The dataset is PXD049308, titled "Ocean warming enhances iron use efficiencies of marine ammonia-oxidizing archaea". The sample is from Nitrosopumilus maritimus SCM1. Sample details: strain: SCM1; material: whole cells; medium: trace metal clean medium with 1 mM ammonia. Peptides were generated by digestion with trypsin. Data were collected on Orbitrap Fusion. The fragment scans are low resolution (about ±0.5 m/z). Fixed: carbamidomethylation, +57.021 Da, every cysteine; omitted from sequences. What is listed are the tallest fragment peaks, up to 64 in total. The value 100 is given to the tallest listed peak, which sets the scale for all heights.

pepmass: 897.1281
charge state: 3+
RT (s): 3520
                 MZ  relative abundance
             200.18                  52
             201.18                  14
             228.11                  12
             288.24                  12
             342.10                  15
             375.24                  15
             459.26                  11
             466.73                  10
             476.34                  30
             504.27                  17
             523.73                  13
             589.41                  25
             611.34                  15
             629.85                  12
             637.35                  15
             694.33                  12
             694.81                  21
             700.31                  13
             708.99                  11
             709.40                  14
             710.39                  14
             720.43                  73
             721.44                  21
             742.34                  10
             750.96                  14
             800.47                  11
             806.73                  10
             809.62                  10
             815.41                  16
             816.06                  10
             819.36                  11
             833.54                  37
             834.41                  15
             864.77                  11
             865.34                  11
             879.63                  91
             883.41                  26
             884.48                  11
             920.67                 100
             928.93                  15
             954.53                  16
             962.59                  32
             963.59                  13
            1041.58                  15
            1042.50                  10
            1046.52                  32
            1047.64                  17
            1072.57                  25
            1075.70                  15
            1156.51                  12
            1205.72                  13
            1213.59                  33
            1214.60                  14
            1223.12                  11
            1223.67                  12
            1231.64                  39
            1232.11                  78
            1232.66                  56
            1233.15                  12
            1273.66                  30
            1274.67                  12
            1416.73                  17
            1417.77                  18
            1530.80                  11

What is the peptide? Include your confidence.
1. NLPGPDHPFALNPDELELMITSIR, 99%

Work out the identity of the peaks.
y2+ 288.24
y3+ 375.24
y4+ 476.34
y5+ 589.41
y6+ 720.43
y7+ 833.54
y8+ 962.59
y9+ 1075.70
y12+ 1416.73
y12++ 708.99
y13+ 1530.80
y22++ 1232.11
b2+ 228.11
b10+ 1046.52
b10++ 523.73
b12+ 1273.66
b12++ 637.35
b16++ 864.77
b17++ 928.93
y4-NH3+ 459.26
a2+ 200.18
a8+ 800.47
y6+ 13C 721.44
y7+ 13C 834.41
y8+ 13C 963.59
b10+ 13C 1047.64
b12+ 13C 1274.67
y12+ 13C 1417.77

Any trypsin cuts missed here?
None were missed.

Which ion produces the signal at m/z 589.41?
The ion y5+ gives the peak at m/z 589.41; it corresponds to the last 5 residues (ITSIR), charge 1+.